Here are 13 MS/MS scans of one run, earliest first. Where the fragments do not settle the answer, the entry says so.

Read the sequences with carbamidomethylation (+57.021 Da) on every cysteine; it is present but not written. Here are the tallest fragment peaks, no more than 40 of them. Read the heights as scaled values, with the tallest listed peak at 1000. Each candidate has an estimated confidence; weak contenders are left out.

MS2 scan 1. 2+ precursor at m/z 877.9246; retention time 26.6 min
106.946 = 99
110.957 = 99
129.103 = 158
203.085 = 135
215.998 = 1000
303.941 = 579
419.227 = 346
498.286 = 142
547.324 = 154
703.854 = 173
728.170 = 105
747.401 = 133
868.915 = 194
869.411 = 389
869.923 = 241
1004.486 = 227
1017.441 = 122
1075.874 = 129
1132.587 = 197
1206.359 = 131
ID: MAEQYKEQAEKGNTK, probability 90%
Formula: C73H119N21O27S
Theoretical neutral mass: 1753.8305 Da
Error: +2.4 ppm
Interpreted peaks:
129.10 y1-H2O
203.09 b2
419.23 y4
547.32 y5
703.85 y12-NH3++
747.40 y7
868.92 precursor-H2O++
869.41 precursor-NH3++
1004.49 y9
1132.59 y10

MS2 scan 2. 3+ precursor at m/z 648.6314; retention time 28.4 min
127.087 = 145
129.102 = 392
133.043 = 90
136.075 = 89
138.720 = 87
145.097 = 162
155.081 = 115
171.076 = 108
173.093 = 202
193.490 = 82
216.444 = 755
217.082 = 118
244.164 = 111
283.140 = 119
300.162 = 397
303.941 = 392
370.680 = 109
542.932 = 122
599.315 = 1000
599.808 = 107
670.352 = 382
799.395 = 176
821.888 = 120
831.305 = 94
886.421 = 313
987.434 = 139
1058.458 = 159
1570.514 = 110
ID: VKGNPEDSCASEAPGNSPK, probability 90%
Formula: C78H126N24O32S
Theoretical neutral mass: 1942.8691 Da
Error: +1.7 ppm
Interpreted peaks:
127.09 int. PG-CO
129.10 y1-H2O
133.04 imm. C(cam)
155.08 int. PG
217.08 int. SE
244.16 y2
300.16 y6++
370.68 b7++
599.32 y6
670.35 y7
799.40 y8
886.42 y9
1058.46 b10

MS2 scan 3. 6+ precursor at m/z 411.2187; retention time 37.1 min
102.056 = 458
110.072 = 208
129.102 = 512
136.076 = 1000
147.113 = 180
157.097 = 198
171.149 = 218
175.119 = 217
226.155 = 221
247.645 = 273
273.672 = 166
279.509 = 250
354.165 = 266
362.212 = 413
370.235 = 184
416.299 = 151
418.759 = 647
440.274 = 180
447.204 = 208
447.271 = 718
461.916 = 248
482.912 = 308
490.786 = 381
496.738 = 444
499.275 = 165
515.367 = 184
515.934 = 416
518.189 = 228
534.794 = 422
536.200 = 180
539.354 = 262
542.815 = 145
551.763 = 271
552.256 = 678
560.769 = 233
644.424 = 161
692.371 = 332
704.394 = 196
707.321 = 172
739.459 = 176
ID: SPDGNKSPAPKPSDLRPGDVSGKR, probability 60% or none of these, probability 40%
Interpreted peaks:
157.10 a2
175.12 y1
273.67 y5++
362.21 y10+++
447.27 y4
461.92 y13+++
542.82 y10++
692.37 y13++

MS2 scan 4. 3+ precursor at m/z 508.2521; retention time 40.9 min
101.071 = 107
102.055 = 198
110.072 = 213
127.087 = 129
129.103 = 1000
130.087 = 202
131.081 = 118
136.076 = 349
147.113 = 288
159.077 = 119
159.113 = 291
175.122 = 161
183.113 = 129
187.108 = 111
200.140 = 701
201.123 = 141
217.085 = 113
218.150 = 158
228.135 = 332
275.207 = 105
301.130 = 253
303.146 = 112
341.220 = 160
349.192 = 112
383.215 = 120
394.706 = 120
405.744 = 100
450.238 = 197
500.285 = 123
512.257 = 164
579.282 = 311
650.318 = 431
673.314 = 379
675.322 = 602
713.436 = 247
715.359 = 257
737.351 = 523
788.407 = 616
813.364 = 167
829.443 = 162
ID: VKNSEDLSAETMAK, probability 99%
Formula: C62H107N17O25S
Theoretical neutral mass: 1521.7345 Da
Error: -0.0 ppm
Interpreted peaks:
102.06 imm. E
129.10 y1-H2O
130.09 y1-NH3
147.11 y1
200.14 y2-H2O
201.12 y2-NH3
218.15 y2
349.19 y3
450.24 y4
579.28 y5
650.32 y6
673.31 b6
737.35 y7

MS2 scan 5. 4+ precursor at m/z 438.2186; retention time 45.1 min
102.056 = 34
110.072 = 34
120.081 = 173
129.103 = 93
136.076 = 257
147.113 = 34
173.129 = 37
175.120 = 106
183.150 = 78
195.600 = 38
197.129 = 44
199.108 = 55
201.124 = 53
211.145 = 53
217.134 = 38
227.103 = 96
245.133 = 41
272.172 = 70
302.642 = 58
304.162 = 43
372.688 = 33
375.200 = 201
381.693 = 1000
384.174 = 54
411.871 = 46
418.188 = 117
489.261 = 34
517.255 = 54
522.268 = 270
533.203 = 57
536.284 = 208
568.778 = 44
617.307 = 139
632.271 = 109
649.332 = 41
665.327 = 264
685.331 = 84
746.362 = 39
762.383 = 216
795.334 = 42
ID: RCTVPFDKETGFHR, probability 90%
Formula: C76H116N24O22S
Theoretical neutral mass: 1748.8417 Da
Error: +2.1 ppm
Interpreted peaks:
102.06 imm. E
110.07 imm. H
120.08 imm. F
175.12 y1
411.87 y10+++
418.19 b3
489.26 a4
517.26 b4
568.78 y9++
617.31 y5
746.36 y6

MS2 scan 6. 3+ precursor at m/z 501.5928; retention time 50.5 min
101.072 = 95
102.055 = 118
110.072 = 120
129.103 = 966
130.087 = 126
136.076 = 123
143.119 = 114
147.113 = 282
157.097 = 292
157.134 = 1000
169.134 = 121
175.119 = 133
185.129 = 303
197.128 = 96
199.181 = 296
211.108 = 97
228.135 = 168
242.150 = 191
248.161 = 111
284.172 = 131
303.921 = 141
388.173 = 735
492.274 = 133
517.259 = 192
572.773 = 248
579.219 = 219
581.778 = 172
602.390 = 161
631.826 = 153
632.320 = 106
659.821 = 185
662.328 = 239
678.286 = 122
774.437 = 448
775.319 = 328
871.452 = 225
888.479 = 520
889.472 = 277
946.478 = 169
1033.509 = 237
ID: ALGVESGGGLSQYHK, probability 99%
Formula: C65H103N19O22
Theoretical neutral mass: 1501.7525 Da
Error: +2.7 ppm
Interpreted peaks:
101.07 imm. Q
102.06 imm. E
110.07 imm. H
129.10 y1-H2O
130.09 y1-NH3
136.08 imm. Y
147.11 y1
157.13 a2
185.13 b2
228.14 int. GGL
242.15 b3
284.17 y2
517.26 y10++
572.77 y11-H2O++
581.78 y11++
659.82 y13++
662.33 y5
871.45 y8-H2O
946.48 y9
1033.51 y10

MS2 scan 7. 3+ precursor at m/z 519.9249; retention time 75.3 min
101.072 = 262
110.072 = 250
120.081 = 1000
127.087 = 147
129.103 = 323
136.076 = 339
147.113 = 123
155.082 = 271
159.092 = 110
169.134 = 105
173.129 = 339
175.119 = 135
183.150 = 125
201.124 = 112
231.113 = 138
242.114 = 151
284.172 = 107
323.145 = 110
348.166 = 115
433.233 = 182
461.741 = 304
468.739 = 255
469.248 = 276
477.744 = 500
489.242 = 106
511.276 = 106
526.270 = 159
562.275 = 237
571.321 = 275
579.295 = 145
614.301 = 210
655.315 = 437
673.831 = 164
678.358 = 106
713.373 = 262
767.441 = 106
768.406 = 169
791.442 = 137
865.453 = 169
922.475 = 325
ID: HNVMSLNSINWSR, probability 60% or none of these, probability 40%
Interpreted peaks:
110.07 imm. H
159.09 imm. W
175.12 y1
562.28 y4
Apparently also in the isolation window: YKGQHVPGSPFQFTVGPLGEGGAHK, charge 5, m/z 519.87; its peaks: y1 147.11, y2 284.17, b5 614.30, y7 655.32, b6 713.37, y9 865.45, y10 922.48

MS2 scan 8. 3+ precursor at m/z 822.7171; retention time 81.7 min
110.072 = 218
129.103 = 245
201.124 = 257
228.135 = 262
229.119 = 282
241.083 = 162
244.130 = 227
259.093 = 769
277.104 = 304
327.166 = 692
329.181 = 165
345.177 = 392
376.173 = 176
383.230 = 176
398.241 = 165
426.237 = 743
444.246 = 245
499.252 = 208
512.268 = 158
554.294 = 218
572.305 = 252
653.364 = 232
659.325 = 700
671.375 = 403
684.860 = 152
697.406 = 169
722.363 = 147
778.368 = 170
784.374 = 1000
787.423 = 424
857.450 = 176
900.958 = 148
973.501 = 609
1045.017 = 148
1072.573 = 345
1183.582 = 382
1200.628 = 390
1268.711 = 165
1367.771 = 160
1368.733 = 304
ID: DPGERFPLSFHSDEYQDALSR, probability 60% or GFDWSYEEHGSARSSASPPRSR, probability 10% or none of these, probability 30%
More than one peptide fits the precursor and some of the fragments.
Interpreted peaks for the first candidate:
110.07 imm. H
345.18 y6++
784.37 y20+++

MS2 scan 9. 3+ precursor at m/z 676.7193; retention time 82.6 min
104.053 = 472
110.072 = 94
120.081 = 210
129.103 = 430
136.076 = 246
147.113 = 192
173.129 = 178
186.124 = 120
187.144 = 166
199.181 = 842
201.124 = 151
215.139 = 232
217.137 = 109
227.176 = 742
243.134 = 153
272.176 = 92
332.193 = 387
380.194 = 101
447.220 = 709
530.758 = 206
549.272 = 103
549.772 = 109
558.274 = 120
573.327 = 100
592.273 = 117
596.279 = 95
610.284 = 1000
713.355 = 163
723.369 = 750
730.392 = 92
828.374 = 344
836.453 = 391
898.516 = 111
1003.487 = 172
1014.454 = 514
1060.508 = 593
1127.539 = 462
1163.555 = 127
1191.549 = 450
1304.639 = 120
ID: RLDQSIGKPSLFIPISEK, probability 60% or none of these, probability 40%
Interpreted peaks:
120.08 imm. F
129.10 y1-H2O
147.11 y1
573.33 y5
898.52 b8

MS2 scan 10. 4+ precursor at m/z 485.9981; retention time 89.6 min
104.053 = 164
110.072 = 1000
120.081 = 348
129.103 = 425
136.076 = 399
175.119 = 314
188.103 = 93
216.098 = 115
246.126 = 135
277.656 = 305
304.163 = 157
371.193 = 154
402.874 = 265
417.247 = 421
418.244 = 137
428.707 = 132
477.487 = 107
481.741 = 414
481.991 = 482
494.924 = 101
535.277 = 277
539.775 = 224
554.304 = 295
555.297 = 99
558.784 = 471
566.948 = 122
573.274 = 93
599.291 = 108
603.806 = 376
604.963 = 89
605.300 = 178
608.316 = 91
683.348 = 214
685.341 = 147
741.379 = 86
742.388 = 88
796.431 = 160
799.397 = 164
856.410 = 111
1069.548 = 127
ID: KNTDLYHCLLEHLER, probability 99%
Formula: C84H133N25O26S
Theoretical neutral mass: 1939.9574 Da
Error: +3.0 ppm
Interpreted peaks:
110.07 imm. H
136.08 imm. Y
175.12 y1
188.10 int. NT-CO
216.10 int. NT
277.66 y4++
304.16 y2
402.87 y9+++
417.25 y3
481.74 precursor-NH3++++
481.99 precursor-NH3++++ iso1
494.92 y11+++
535.28 y8++
554.30 y4
566.95 y13+++
573.27 b9++
603.81 y9++
604.96 y14+++
605.30 y14+++ iso1
683.35 y5
685.34 y10++
796.43 y6
799.40 y12++
1069.55 y8

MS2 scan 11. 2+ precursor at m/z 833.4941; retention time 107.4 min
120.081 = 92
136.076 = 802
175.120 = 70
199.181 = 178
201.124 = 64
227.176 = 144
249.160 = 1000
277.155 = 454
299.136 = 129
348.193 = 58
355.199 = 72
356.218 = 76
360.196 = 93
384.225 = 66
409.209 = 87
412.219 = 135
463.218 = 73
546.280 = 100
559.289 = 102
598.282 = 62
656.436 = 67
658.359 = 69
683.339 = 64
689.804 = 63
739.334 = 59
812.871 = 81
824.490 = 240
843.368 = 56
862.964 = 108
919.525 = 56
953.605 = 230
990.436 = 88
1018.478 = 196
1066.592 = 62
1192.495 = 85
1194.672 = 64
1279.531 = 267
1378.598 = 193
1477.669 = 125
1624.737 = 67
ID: QPLSSSLPSLPSVLLK, probability 60% or none of these, probability 40%
Interpreted peaks:
409.21 b4-NH3
656.44 y6
824.49 precursor-H2O++
953.61 y9
Apparently also in the isolation window: YLADPSNLFVVSSDFCHWGQR, charge 3, m/z 833.39; its peaks: y1 175.12, b2 277.16, b3 348.19, y3 360.20, b4 463.22, y4 546.28, y5 683.34, y6 843.37, y7 990.44, y9 1192.50, y10 1279.53, y11 1378.60, y12 1477.67, y13 1624.74

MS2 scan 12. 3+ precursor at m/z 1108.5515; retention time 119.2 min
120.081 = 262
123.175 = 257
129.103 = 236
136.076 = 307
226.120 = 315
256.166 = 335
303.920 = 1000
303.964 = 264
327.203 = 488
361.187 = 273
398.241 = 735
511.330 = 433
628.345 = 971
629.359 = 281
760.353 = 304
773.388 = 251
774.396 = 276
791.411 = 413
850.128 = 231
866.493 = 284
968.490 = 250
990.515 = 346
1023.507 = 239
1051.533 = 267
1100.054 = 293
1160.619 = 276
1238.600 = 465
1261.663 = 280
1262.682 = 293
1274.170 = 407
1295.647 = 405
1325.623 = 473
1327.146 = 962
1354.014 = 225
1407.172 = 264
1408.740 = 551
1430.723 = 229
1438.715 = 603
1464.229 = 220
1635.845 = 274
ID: AALAALCPGDLIQAINGESTELM[Oxidation]THLEAQNR, probability 60% or none of these, probability 40%
Interpreted peaks:
256.17 b3
327.20 b4
398.24 b5
511.33 b6
968.49 y8
1023.51 y28+++
1051.53 y9-CH4SO
1327.15 y24++
1407.17 y25++

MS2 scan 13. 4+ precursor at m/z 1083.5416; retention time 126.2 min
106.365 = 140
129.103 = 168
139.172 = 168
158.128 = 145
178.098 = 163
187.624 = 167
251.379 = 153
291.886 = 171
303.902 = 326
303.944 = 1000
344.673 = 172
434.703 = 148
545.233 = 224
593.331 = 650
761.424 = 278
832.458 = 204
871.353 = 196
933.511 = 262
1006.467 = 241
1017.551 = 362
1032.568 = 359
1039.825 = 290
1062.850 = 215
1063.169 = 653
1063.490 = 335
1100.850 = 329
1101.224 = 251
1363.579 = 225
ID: [Gln->pyro-Glu]-QYQAAYEQELKDDLKGDLSGHFEHVMVALVTAPALFDAK, probability 60% or none of these, probability 40%
Interpreted peaks:
129.10 y1-H2O
545.23 b5
593.33 y5
761.42 y7
832.46 y8
933.51 y9
1032.57 y10
1062.85 b28+++

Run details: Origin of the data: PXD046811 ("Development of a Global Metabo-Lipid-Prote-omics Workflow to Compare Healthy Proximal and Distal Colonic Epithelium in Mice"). Sample organism: Mus musculus. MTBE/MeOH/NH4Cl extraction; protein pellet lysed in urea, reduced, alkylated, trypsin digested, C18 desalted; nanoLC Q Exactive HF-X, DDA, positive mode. Sample details: genotype: wild type; health: healthy. Peptides were produced with trypsin as the protease. Fragmentation: HCD; instrument: Q Exactive HF-X.